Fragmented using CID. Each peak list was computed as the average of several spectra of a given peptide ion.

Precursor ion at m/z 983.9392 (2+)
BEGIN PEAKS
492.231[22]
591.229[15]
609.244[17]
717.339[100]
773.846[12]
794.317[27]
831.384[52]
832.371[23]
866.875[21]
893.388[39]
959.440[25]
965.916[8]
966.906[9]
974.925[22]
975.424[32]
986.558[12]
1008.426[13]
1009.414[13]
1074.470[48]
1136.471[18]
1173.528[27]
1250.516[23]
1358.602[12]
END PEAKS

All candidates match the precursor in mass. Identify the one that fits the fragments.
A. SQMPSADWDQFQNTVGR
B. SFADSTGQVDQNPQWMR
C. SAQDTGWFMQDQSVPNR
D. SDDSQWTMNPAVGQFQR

Choice B (SFADSTGQVDQNPQWMR).

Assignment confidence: confident
Fragment matches:
| m/z | ion |
|---|---|
| 492.231 | y3 |
| 591.229 | b6-H2O |
| 609.244 | b6 |
| 717.339 | y5 |
| 773.846 | y13²⁺ |
| 794.317 | b8 |
| 831.384 | y6 |
| 866.875 | y15²⁺ |
| 893.388 | b9 |
| 959.440 | y7 |
| 974.925 | parent-H2O²⁺ |
| 975.424 | parent-NH3²⁺ |
| 1008.426 | b10 |
| 1009.414 | b10 M+1 |
| 1074.470 | y8 |
| 1136.471 | b11 |
| 1173.528 | y9 |
| 1250.516 | b12 |
| 1358.602 | y11 |